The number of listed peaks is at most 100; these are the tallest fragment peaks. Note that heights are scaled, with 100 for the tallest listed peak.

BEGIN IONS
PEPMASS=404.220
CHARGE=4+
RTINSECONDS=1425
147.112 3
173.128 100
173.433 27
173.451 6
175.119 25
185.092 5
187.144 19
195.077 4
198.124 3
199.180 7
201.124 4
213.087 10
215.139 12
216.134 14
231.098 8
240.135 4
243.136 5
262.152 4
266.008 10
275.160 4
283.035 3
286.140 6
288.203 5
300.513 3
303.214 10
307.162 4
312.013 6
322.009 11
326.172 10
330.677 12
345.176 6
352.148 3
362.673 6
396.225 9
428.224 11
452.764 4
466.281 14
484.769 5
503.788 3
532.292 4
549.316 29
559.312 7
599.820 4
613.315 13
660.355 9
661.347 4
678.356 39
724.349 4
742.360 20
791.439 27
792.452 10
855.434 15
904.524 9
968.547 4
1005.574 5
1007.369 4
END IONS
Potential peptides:
1. SISKETLLEM[Oxidation]YKR 99%
Share of listed intensity explained: 60%
Source protein: Acetoin dehydrogenase E1 component (TPP-dependent alpha subunit) (acoA, Q18CB6)
Position in protein: 4-16
Stretches of unproven order: S1-I2, S3-K4, E5-T6
Matched peaks: a2 at 173.128, y1 at 175.119, b2 at 201.124, y4-CH4SO++ at 275.160, y2 at 303.214, y4++ at 307.162, internal-SKE at 345.176, y5-H2O++ at 362.673, y6-CH4SO++ at 396.225, y6++ at 428.224, y7-CH4SO++ at 452.764, y3 at 466.281, y7++ at 484.769, y4-CH4SO at 549.316, y9++ at 599.820, y4 at 613.315, y5-CH4SO at 678.356, y5-H2O at 724.349, y5 at 742.360, y6-CH4SO at 791.439, y6 at 855.434, y7-CH4SO at 904.524, y8-CH4SO at 1005.574

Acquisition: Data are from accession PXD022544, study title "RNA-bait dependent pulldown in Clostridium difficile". Material from Clostridioides difficile 630 was analysed. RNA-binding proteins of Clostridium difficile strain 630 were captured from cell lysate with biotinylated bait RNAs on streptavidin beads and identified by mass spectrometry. Bait RNAs coupled to adaptor-biotin streptavidin Dynabeads M-270; lysate applied, washed, eluted with LDS sample buffer; LC-MS/MS on Orbitrap Fusion. Sample conditions: strain: 630; material: cell lysate; extract: RNA-bait pull-down eluate (streptavidin beads). The protease here was trypsin. Acquisition: HCD on Orbitrap Fusion.